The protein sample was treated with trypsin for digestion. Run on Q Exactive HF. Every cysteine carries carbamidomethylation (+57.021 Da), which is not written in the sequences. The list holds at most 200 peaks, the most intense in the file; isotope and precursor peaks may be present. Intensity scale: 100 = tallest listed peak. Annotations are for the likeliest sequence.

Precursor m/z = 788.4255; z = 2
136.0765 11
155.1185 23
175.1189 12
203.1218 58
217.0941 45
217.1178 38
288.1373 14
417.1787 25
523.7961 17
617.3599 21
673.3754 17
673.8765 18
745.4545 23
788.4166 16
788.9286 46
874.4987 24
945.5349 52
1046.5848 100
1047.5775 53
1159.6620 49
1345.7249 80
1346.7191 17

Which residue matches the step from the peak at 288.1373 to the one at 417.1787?
Gap of 129.0414 observed, consistent with residue mass 129.0426 for glutamate (E).

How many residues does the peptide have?
14 amino acid residues.

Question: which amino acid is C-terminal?
R (arginine).

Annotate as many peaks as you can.
y1 +R = 175.1189, y5 = 617.3599, y6 +K = 745.4545, y7 +E = 874.4987, y8 +A = 945.5349, y9 +T = 1046.5848, y9^2 = 523.7961, y10 +I = 1159.6620, y12 +GE = 1345.7249, y12^2 = 673.3754, b3 +VMG = 288.1373, b4 +E = 417.1787, a2 = 203.1218, y12^2 isotope = 673.8765, y12 isotope = 1346.7191

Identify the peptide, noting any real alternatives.
VMGEITAEKLETVR
Reliability: 99%

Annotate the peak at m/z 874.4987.
The ion y7 gives the peak at m/z 874.4987; it corresponds to the last 7 residues (EKLETVR), charge 1+.

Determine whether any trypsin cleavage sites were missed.
1; cleavage was missed after K9.

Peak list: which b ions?
b3 and b4.